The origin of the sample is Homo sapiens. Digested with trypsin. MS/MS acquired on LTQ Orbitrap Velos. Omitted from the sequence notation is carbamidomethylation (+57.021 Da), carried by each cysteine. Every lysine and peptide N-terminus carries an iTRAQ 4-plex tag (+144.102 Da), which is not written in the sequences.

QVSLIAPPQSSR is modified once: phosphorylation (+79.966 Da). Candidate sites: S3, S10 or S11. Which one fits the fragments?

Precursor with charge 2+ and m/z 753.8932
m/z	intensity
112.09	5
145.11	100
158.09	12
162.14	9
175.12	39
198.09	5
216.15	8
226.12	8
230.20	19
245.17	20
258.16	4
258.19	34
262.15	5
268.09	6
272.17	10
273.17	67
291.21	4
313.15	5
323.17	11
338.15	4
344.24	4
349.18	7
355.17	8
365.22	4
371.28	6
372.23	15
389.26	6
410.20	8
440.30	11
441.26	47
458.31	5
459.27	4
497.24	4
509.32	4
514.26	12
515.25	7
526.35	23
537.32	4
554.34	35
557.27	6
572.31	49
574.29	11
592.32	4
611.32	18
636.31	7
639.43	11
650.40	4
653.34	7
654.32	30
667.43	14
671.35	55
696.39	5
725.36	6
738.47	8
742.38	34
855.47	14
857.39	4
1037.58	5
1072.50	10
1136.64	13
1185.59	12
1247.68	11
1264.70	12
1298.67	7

The modification is placed on S3, which gives QVS[+79.9663]LIAPPQSSR. The observation of y6 at 671.35, y7 at 742.38 and y8 at 855.47 is consistent with S3 and inconsistent with S10. With the modification on S3 there is a fit to y6 at 671.35, y7 at 742.38 and y8 at 855.47; with it on S11 there is not.

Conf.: very strong
Ions assigned: 145.11 tag ion, 273.17 b1, 671.35 y6, 441.26 b3-H3PO4, 175.12 y1, 554.34 b4-H3PO4, 742.38 y7, 654.32 y6-NH3, 245.17 a1, 372.23 b2, 667.43 b5-H3PO4, 855.47 y8, 1136.64 y11-H3PO4, 158.09 y1-NH3, 323.17 internal PPQ, 574.29 y5, 226.12 internal PQ, 410.20 internal PPQS, 738.47 b6-H3PO4, 349.18 y3, 653.34 y6-H2O, 557.27 y5-NH3, 725.36 y7-NH3, 112.09 imm. R-NH3, 262.15 y2, 313.15 internal PQS, 1037.58 y10-H3PO4, 497.24 internal PPQSS, 344.24 a2